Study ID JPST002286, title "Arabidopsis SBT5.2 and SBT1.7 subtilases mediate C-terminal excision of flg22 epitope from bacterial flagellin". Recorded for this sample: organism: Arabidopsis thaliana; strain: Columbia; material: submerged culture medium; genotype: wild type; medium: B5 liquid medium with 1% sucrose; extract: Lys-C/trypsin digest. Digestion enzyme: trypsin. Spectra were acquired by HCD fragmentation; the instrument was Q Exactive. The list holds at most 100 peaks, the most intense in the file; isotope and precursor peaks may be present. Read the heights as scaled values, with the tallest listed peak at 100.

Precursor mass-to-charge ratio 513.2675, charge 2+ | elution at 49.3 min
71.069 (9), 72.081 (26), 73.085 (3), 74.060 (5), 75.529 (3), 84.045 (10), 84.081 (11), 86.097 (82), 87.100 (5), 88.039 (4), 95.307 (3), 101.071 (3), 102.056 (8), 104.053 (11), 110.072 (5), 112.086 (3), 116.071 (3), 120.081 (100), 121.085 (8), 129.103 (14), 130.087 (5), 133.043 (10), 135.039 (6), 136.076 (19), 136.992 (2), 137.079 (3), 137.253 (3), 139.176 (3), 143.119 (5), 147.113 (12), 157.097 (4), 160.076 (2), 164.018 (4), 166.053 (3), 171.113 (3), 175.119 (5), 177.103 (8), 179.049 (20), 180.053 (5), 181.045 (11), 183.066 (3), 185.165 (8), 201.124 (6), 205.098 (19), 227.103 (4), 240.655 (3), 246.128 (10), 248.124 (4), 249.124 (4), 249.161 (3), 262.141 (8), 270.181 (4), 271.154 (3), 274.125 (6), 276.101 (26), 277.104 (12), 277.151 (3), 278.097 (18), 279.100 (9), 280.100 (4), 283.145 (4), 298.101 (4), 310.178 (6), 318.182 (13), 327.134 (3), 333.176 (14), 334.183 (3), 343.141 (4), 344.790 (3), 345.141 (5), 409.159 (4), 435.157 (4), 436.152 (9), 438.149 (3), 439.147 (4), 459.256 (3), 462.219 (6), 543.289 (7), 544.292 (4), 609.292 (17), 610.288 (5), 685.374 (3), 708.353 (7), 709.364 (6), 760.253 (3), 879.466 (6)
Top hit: FGLVFEADK [0.99]
Calculated monoisotopic mass: 1024.5229 Da
Intensity explained: 52%
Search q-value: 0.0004
Precursor neutral mass: 1024.520 Da
Peaks accounted for:
- 72.08: V immonium
- 73.09: V immonium M+1
- 84.05: E-H2O immonium
- 84.08: K-NH3 immonium
- 86.10: L/I immonium
- 87.10: L/I immonium M+1
- 88.04: D immonium
- 102.06: E immonium
- 120.08: F immonium
- 121.09: F immonium M+1
- 129.10: y1-H2O
- 130.09: y1-NH3
- 143.12: GL-CO internal
- 147.11: y1
- 171.11: GL internal
- 177.10: a2
- 205.10: b2
- 262.14: y2
- 270.18: GLV internal
- 318.18: b3
- 333.18: y3
- 334.18: y3 M+1
- 462.22: y4
- 609.29: y5
- 708.35: y6